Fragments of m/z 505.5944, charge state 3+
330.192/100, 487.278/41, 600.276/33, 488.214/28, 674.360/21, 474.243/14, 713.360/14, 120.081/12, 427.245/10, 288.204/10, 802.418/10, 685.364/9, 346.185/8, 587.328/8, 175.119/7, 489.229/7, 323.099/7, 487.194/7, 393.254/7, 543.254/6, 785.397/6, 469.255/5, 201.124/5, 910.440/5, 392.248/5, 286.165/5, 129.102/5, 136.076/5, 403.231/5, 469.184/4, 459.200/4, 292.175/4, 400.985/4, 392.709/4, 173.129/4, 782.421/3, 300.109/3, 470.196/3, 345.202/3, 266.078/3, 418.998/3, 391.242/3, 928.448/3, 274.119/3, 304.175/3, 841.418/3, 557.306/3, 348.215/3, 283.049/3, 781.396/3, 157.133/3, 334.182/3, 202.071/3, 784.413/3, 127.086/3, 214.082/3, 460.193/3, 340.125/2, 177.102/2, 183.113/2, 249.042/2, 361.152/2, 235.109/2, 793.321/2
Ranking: {"REAADGIQSLQGNR": 0.99}
Error: +1.1 ppm | Matched intensity: 30% | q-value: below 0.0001 | Residues whose order the peaks leave open: R1-D5, G12-N13
Peaks accounted for: 175.12 is y1 | 346.19 is y3 | 392.71 is y7-H2O++ | 474.24 is y4 | 543.25 is b5 | 587.33 is y5 | 600.28 is b6 | 674.36 is y6 | 685.36 is a7 | 713.36 is b7 | 784.41 is y7-H2O | 785.40 is y7-NH3 | 802.42 is y7 | 841.42 is b8 | 910.44 is b9-H2O | 928.45 is b9

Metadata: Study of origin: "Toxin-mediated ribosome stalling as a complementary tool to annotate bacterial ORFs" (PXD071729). Source organism: Mycobacterium tuberculosis H37Rv. Cleaved with trypsin. Instrument | Orbitrap Eclipse.